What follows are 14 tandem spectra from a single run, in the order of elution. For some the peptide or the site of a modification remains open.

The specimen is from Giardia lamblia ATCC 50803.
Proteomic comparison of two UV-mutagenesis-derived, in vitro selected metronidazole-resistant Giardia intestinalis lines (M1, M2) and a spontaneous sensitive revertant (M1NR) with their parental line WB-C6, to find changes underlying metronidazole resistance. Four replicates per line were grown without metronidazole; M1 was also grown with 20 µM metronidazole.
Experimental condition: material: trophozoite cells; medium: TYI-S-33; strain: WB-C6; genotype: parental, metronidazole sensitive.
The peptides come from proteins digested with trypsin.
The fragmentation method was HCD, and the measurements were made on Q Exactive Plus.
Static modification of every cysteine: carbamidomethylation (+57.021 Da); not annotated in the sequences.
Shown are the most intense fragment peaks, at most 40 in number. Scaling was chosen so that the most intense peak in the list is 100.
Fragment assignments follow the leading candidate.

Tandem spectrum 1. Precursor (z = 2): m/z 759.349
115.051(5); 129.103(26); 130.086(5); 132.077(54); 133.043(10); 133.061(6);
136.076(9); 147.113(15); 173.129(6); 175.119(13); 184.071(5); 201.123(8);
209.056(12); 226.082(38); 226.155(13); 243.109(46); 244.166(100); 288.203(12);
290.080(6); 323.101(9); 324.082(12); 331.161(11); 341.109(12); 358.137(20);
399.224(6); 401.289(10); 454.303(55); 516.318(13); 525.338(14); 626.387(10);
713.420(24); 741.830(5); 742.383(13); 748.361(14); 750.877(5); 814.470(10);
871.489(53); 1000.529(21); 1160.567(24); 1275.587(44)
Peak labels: y1+ at 147.11; y2+ at 244.17; y4+ at 454.30; y5+ at 525.34; y6+ at 626.39; y7+ at 713.42; y8+ at 814.47; y9+ at 871.49; y10+ at 1000.53; y11+ at 1160.57; y12+ at 1275.59; b2+ at 243.11; b3+ at 358.14; y1-H2O+ at 129.10; y1-NH3+ at 130.09; y2-H2O+ at 226.16; y8-NH3++ at 399.22; b2-NH3+ at 226.08; b3-NH3+ at 341.11; int. CE at 290.08; Imm-C(cam) at 133.04
Suggested sequence: NQDCEGTSTAPLPK
Estimated confidence: very high
Species: Giardia intestinalis

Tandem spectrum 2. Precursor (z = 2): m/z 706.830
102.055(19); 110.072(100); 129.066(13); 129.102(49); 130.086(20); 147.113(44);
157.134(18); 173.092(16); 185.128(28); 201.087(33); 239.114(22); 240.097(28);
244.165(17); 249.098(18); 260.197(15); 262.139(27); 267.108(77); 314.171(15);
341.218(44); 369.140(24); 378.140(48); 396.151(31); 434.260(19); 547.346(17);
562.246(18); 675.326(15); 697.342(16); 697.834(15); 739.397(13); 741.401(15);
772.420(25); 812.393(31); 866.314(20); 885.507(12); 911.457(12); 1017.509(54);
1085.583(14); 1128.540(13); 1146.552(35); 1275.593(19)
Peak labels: y1+ at 147.11; y2+ at 260.20; y4+ at 434.26; y5+ at 547.35; y9+ at 1017.51; y10+ at 1146.55; y11+ at 1275.59; b2+ at 267.11; b3+ at 396.15; b7+ at 866.31; y1-H2O+ at 129.10; y1-NH3+ at 130.09; y10-H2O+ at 1128.54; b2-H2O+ at 249.10; b3-H2O+ at 378.14; a2+ at 239.11; Imm-E at 102.06; Imm-H at 110.07
Suggested sequence: HEEPEEDISSLK
Estimated confidence: very high
Species: Giardia intestinalis

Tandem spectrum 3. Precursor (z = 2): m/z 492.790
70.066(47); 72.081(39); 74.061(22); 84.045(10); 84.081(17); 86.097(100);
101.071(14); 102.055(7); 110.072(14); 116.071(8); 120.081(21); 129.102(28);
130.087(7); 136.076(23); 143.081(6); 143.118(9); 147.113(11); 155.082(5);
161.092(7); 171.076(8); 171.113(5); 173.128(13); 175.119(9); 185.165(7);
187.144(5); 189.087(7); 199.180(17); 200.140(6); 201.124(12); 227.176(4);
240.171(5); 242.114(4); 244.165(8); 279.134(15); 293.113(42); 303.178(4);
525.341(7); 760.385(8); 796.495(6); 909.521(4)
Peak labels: y1+ at 147.11; y2+ at 244.17; y5+ at 525.34; y8+ at 796.50; b2+ at 189.09; y1-H2O+ at 129.10; y1-NH3+ at 130.09; b2-H2O+ at 171.08; b3-H2O+ at 242.11; a2+ at 161.09; Imm-P at 70.07; Imm-T at 74.06; Imm-K-NH3 at 84.08; Imm-L/I at 86.10
Suggested sequence: STASLPIAPK
Estimated confidence: high
Species: Giardia intestinalis

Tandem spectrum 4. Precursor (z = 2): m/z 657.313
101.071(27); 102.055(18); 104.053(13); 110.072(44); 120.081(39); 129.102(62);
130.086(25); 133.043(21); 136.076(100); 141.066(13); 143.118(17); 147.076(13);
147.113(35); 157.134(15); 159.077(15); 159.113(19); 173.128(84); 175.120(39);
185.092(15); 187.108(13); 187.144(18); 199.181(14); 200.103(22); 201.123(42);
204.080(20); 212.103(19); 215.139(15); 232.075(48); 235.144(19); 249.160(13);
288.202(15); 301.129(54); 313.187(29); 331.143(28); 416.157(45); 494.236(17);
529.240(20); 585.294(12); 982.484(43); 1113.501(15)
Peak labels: y1+ at 147.11; y10+ at 1113.50; b2+ at 201.12; y1-H2O+ at 129.10; y1-NH3+ at 130.09; a2+ at 173.13; Imm-Y at 136.08
Suggested sequence: SLDSDLTYANSK
Estimated confidence: low

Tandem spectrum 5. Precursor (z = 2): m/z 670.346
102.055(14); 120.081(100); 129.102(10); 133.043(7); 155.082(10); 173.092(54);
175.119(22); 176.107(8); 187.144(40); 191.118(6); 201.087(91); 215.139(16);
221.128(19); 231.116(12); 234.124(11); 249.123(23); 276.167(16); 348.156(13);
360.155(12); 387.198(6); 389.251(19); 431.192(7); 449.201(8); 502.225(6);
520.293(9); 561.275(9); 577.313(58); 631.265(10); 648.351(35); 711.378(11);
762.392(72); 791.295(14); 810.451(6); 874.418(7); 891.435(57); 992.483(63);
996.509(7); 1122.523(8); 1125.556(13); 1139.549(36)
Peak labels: y6+ at 711.38; y7+ at 810.45; y9+ at 996.51; y10+ at 1125.56; b2+ at 215.14; y1-H2O+ at 129.10; a2+ at 187.14; Imm-E at 102.06
Suggested sequence: TLEDAVAHLQDK
Estimated confidence: high
Species: Giardia intestinalis
Probably mixed in: AEFTENAGMLTR (2+, m/z 670.32): y1+ at 175.12; b2+ at 201.09; y2+ at 276.17; b3+ at 348.16; y3+ at 389.25; b4+ at 449.20; y4+ at 520.29; y5+ at 577.31; y6+ at 648.35; y7+ at 762.39; y8+ at 891.44; y9+ at 992.48; y10+ at 1139.55

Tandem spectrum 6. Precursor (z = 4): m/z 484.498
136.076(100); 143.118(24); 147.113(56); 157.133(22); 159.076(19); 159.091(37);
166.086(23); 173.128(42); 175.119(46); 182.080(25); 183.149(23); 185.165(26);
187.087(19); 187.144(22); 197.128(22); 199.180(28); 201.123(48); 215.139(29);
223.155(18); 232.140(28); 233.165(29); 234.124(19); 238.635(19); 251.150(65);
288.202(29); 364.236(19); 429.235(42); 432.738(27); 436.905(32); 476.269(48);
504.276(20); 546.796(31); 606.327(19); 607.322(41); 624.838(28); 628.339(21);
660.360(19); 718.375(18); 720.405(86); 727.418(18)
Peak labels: y1+ at 147.11; y6+ at 628.34; y7+ at 727.42; y8++ at 432.74; y10++ at 546.80; y12++ at 624.84; y13++ at 660.36; Imm-W at 159.09
Suggested sequence: VWNTDAGVVEHVVHSGTK
Estimated confidence: high
Species: Giardia intestinalis

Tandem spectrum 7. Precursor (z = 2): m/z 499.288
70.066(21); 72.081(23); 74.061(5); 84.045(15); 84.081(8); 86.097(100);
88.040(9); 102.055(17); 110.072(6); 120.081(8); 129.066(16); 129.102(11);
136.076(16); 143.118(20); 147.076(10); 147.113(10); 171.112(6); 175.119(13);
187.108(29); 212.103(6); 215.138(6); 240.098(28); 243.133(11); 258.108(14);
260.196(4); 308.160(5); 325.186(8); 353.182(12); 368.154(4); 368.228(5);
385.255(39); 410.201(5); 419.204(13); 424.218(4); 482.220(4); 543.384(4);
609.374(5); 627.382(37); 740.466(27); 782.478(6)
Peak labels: y1+ at 175.12; y3+ at 385.26; y5+ at 627.38; y6+ at 740.47; b2+ at 258.11; y3-NH3+ at 368.23; y5-H2O+ at 609.37; b2-H2O+ at 240.10; b3-H2O+ at 353.18; b4-H2O+ at 482.22; a1+ at 102.06; int. IE-CO at 215.14; int. IE at 243.13; Imm-P at 70.07; Imm-E-H2O at 84.05; Imm-L/I at 86.10
Suggested sequence: EQIELPLR
Estimated confidence: very high
Species: Giardia intestinalis

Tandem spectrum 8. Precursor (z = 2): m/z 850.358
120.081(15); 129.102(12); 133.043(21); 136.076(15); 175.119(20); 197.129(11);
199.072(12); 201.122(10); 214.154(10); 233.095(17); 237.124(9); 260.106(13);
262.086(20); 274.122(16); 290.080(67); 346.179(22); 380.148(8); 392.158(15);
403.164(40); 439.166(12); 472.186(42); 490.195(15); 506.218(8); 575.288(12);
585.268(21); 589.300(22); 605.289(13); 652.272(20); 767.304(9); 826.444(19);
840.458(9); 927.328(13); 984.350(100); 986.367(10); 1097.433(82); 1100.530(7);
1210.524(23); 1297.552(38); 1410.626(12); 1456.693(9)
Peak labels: y1+ at 175.12; y5+ at 652.27; y6+ at 767.30; y7+ at 927.33; y8+ at 984.35; y9+ at 1097.43; y10+ at 1210.52; y11+ at 1297.55; y12+ at 1410.63; b2+ at 290.08; b3+ at 403.16; b4+ at 490.20; b4-H2O+ at 472.19; b5-H2O+ at 585.27; a1+ at 133.04; a2+ at 262.09; int. LS at 201.12
Suggested sequence: CELSILGCDTCSER
Estimated confidence: very high
Species: Giardia intestinalis

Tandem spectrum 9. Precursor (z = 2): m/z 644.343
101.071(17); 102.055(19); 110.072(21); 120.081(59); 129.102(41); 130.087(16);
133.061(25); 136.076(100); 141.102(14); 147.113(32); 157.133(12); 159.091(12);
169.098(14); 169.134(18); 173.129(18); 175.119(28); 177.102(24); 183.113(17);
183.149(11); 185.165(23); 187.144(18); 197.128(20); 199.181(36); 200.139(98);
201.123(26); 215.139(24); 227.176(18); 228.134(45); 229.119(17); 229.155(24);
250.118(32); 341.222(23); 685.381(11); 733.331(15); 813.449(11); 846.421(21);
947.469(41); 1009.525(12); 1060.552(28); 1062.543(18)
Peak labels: y1+ at 147.11; y6+ at 733.33; y7+ at 846.42; y8+ at 947.47; y9+ at 1060.55; b2+ at 228.13; b3+ at 341.22; y1-H2O+ at 129.10; y1-NH3+ at 130.09; a2+ at 200.14; Imm-E at 102.06
Suggested sequence: NLLTLDENDIK
Estimated confidence: very high
Species: Giardia intestinalis

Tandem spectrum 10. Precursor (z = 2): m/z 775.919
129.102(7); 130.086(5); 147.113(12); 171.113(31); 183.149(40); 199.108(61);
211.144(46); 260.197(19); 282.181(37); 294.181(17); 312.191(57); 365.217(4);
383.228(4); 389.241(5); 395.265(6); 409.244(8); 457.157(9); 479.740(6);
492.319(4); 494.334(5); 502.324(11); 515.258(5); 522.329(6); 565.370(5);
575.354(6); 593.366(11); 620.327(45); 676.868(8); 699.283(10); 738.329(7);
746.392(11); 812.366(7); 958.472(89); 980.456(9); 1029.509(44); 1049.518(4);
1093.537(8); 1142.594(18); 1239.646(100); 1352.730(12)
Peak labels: y1+ at 147.11; y2+ at 260.20; y3+ at 389.24; y4+ at 502.32; y6+ at 746.39; y8+ at 958.47; y8++ at 479.74; y9+ at 1029.51; y9++ at 515.26; y10+ at 1142.59; y11+ at 1239.65; y11++ at 620.33; y12+ at 1352.73; y12++ at 676.87; b2+ at 199.11; b3+ at 312.19; b4+ at 409.24; b5+ at 522.33; b6+ at 593.37; b10+ at 1049.52; y1-H2O+ at 129.10; y1-NH3+ at 130.09; b3-H2O+ at 294.18; b6-H2O+ at 575.35; a2+ at 171.11; a5+ at 494.33; a6+ at 565.37; int. PL-CO at 183.15; int. PL at 211.14; int. PLA at 282.18; int. LPLA at 395.27; int. PDED at 457.16; int. PLPLA at 492.32; int. PDEDLE at 699.28
Suggested sequence: TPLPLAPDEDLELK
Estimated confidence: very high
Species: Giardia intestinalis

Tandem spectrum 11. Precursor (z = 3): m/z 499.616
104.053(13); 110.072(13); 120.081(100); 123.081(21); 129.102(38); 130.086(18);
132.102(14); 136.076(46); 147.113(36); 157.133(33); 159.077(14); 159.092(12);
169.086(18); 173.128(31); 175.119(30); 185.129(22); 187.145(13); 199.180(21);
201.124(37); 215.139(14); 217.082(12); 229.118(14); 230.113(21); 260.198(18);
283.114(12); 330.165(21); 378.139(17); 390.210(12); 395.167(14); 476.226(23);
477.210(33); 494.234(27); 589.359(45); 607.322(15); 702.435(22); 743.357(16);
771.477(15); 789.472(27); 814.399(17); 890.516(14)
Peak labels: y1+ at 147.11; y2+ at 260.20; y3++ at 187.15; y5+ at 589.36; y6+ at 702.44; y7+ at 789.47; y8+ at 890.52; b3+ at 395.17; b4+ at 494.23; b5+ at 607.32; y1-H2O+ at 129.10; y1-NH3+ at 130.09; b3-NH3+ at 378.14; b4-H2O+ at 476.23; b4-NH3+ at 477.21; int. LTD at 330.17; Imm-H at 110.07
Suggested sequence: QHEVITSLTDLLK
Estimated confidence: very high
Species: Giardia intestinalis

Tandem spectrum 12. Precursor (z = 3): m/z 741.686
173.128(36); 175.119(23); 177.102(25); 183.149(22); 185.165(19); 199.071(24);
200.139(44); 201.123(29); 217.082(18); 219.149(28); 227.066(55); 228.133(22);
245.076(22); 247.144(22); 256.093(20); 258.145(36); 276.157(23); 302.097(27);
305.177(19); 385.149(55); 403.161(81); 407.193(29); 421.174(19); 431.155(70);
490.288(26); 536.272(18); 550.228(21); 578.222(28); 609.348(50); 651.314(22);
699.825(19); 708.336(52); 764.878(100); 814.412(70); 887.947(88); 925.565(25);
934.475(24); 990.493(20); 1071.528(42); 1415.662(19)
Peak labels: y2+ at 276.16; y4+ at 490.29; y8+ at 934.48; y9+ at 1071.53; y9++ at 536.27; y11++ at 651.31; y12+ at 1415.66; y12++ at 708.34; y13++ at 764.88; y14++ at 814.41; y15++ at 887.95; b2+ at 245.08; b3+ at 302.10; y2-H2O+ at 258.15; y12-NH3++ at 699.83; b2-H2O+ at 227.07; b4-H2O+ at 431.16; b5-H2O+ at 578.22; a2+ at 217.08; int. TV-CO at 173.13; int. LN-CO at 200.14; int. TV at 201.12; int. FV-CO at 219.15; int. LN at 228.13; int. FV at 247.14
Suggested sequence: EDGFFVLNTEHDTVETLEK
Estimated confidence: very high
Species: Giardia intestinalis

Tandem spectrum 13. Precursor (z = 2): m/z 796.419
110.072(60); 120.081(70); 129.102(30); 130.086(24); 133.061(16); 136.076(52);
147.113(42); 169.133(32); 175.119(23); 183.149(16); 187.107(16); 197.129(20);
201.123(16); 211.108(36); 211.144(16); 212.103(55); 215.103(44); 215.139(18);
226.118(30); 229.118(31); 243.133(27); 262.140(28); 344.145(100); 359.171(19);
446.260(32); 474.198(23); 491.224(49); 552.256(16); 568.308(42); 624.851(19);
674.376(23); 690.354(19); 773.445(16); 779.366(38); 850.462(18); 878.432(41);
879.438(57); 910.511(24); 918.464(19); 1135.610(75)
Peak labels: y1+ at 147.11; y2+ at 262.14; y4+ at 446.26; y6+ at 674.38; y7+ at 773.45; y10+ at 1135.61; y10++ at 568.31; y11++ at 624.85; b2+ at 229.12; b3+ at 344.15; b8+ at 918.46; y1-H2O+ at 129.10; y1-NH3+ at 130.09; b2-H2O+ at 211.11; a2+ at 201.12; int. LP-CO at 183.15; int. VD-CO at 187.11; int. LP at 211.14; int. VD at 215.10; int. PQ at 226.12; int. PQHVLD at 690.35; Imm-H at 110.07
Suggested sequence: [Acetyl]-SVDLPQHVLDALDK
Estimated confidence: very high
Species: Giardia intestinalis

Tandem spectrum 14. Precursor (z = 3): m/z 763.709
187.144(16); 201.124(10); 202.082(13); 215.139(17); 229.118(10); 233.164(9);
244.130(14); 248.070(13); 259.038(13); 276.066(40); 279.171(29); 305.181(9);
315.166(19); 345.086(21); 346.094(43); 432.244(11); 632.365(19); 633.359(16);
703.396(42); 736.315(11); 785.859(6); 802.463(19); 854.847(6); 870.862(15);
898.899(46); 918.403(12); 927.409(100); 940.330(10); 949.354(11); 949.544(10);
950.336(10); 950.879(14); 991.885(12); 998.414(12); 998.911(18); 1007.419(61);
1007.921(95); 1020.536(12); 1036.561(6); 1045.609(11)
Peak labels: y4+ at 432.24; y6+ at 632.37; y7+ at 703.40; y8+ at 802.46; y9+ at 949.54; y10+ at 1036.56; b2+ at 244.13
Suggested sequence: DKFTSLTDDETSFVASLGEVK
Estimated confidence: high
Species: Giardia intestinalis